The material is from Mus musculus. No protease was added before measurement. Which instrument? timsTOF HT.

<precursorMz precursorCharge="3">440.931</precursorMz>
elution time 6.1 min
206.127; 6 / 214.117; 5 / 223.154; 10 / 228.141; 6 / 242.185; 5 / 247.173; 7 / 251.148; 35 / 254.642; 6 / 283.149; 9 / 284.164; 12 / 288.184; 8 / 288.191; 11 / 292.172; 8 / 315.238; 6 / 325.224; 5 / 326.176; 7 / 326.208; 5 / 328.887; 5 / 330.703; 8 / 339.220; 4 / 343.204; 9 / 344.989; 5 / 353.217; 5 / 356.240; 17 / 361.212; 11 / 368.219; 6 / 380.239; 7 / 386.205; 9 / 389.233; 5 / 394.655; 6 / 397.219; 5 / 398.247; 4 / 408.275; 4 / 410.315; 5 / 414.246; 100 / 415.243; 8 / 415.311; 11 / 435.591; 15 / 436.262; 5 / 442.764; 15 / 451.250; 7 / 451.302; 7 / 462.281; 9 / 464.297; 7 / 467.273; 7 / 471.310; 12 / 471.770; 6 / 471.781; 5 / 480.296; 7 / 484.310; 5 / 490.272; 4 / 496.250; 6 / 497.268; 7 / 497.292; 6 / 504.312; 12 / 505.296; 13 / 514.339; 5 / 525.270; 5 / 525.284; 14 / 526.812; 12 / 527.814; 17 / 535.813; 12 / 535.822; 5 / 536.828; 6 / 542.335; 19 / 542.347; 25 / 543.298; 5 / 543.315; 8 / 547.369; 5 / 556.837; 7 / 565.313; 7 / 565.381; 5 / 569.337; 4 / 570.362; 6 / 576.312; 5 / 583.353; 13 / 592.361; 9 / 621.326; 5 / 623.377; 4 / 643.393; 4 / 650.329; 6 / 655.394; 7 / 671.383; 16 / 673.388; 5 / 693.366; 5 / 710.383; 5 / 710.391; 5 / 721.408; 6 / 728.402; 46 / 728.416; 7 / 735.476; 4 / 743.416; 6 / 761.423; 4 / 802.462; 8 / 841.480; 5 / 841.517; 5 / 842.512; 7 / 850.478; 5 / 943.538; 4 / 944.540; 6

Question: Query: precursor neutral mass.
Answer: A neutral mass of 1319.771 Da follows from (m/z − 1.00728) × 3.

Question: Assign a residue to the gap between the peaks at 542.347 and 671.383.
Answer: The step is 129.036; glutamate (E) has residue mass 129.043 and matches it.

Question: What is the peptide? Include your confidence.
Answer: HLKTLGEKARPA
Assignment confidence: 0.99

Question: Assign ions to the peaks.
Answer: 343.204 y(3), 414.246 y(4), 542.347 y(5), 671.383 y(6), 728.402 y(7), 841.480 y(8), 471.770 y(9)²⁺, 535.822 y(10)²⁺, 592.361 y(11)²⁺, 251.148 b(2), 480.296 b(4), 397.219 y(4)-NH3, 710.391 y(7)-H2O, 526.812 y(10)-H2O²⁺, 583.353 y(11)-H2O²⁺, 462.281 b(4)-H2O, 288.184 b(5)-H2O²⁺, 761.423 b(7)-H2O, 223.154 a(2), 356.240 int. KAR, 386.205 int. GEKA